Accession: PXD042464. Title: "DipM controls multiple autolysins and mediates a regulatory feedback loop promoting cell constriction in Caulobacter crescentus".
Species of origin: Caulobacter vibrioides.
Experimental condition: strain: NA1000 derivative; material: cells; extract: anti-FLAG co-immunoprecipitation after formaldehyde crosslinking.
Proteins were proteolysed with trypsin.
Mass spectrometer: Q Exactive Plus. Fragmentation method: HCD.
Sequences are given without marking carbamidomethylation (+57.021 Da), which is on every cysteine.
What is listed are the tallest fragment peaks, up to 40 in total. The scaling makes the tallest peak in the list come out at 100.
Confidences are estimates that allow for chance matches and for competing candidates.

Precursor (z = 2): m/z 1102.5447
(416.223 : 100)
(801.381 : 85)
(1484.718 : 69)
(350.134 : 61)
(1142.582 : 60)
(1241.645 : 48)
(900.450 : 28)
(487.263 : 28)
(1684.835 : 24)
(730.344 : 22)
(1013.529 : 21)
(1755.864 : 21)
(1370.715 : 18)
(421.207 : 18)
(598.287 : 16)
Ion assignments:
y4	416.22
y5	487.26
y7	730.34
y8	801.38
y9	900.45
y10	1013.53
y11	1142.58
y12	1241.65
y13	1370.72
y14	1484.72
y16	1684.84
y17	1755.86
b3	350.13
y6-H2O	598.29
Possible sequences:
- SFDVASLNEVELVANEAPGSR [99%]
Formula: C94H150N26O35 | Intensity explained: 97% | Backbone bonds with an ion: 13 of 20 | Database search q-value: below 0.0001 | From protein: ornithine decarboxylase (CCNA_00365, A0A0H3C6N1) | Species: Caulobacter vibrioides